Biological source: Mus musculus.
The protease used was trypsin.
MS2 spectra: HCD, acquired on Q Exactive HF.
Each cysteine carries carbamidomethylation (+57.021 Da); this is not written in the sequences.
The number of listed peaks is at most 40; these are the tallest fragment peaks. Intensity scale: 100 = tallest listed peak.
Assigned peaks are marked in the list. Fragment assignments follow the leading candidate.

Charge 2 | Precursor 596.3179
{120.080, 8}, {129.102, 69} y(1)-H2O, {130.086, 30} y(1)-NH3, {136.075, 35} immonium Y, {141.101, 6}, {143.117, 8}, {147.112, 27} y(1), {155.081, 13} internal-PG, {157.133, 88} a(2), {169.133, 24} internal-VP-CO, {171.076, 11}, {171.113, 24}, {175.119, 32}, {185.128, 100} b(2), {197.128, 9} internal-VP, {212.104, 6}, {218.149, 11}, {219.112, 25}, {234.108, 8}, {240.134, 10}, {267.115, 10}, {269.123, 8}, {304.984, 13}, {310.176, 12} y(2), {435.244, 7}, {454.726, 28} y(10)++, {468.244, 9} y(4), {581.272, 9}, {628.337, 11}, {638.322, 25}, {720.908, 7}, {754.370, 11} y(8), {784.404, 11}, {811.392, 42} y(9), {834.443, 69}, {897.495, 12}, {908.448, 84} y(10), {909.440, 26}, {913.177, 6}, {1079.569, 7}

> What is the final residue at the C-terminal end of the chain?
Lysine [K].

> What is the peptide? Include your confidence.
  ALVPGSGAAGTYK (99%)

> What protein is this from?
DNA repair protein XRCC4 (Xrcc4, Q924T3), residues 73 to 85.